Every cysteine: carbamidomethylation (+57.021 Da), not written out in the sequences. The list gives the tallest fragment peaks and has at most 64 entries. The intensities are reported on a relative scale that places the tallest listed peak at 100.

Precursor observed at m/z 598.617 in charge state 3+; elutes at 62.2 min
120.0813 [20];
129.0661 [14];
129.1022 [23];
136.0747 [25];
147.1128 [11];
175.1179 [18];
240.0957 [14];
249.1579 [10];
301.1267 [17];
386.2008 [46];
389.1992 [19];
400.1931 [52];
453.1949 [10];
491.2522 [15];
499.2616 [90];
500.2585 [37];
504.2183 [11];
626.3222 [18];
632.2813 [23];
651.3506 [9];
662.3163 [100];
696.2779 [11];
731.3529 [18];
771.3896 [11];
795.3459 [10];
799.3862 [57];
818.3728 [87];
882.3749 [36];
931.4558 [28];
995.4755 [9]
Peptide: NRLDYHISVQDM[Oxidation]MR
Est. probability: 0.55
Alternative assignments: NRLDYHISVQDMM[Oxidation]R - 0.45
Neutral mass: 1792.829 Da
Ions assigned (top candidate):
- 136.0747: Y immonium
- 175.1179: y1
- 301.1267: internal YH
- 400.1931: b6^2
- 453.1949: y3
- 491.2522: b8-H2O^2
- 499.2616: b4
- 500.2585: b8^2
- 504.2183: y4-CH4SO
- 632.2813: y5-CH4SO
- 662.3163: b5
- 696.2779: y5
- 731.3529: y6-CH4SO
- 771.3896: a6
- 795.3459: y6
- 799.3862: b6
- 882.3749: y7
- 995.4755: y8

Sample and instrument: The biological source of the sample is Rattus norvegicus. Digestion protease: trypsin. Acquisition was done on Q Exactive.